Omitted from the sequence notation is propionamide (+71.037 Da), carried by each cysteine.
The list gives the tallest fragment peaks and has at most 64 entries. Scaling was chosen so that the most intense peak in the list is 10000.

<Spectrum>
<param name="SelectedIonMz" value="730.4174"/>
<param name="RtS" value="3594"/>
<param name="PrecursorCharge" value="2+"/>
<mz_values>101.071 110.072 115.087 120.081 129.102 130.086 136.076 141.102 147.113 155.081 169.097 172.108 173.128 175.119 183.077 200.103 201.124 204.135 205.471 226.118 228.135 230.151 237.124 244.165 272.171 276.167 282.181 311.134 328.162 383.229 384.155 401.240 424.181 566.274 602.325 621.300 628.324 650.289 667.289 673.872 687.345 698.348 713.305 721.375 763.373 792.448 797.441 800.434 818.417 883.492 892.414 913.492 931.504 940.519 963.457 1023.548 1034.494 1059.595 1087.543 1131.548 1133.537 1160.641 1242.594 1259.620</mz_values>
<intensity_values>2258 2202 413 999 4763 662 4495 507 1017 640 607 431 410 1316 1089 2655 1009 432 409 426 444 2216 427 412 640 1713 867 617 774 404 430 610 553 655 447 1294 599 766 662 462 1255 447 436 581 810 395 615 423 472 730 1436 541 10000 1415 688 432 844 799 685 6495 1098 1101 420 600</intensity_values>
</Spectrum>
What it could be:
1. LSVTKPVLQSTMR [secure, 99%]
Chemical formula: C63H114N18O19S; Calculated monoisotopic mass: 1458.8228 Da; Precursor mass error: -1.8 ppm; Bond coverage: 6 of 12; Protein match: Cyclic AMP-dependent transcription factor ATF-6 alpha (ATF6, P18850); Taxon: Homo sapiens; Measured neutral mass: 1458.820 Da; Residues whose order the peaks leave open: P6-M12
Explained peaks:
- y1, 175.119
- y8, 931.504
- y9, 1059.595
- y10, 1160.641
- y12++, 673.872
- b2, 201.124
- b4, 401.240
- y8-H2O, 913.492
- b3-H2O, 282.181
- b4-H2O, 383.229
- a2, 173.128
- immonium Q, 101.071

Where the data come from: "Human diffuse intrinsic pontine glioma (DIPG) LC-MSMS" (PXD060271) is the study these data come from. Species sampled: Homo sapiens. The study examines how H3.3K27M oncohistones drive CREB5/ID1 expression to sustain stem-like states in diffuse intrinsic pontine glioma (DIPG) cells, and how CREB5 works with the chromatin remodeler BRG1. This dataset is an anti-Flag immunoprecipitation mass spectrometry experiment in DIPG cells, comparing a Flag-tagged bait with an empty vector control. Enzyme used for proteolysis: trypsin. The peptide ions were fragmented by HCD; the mass spectrometer was Q Exactive HF.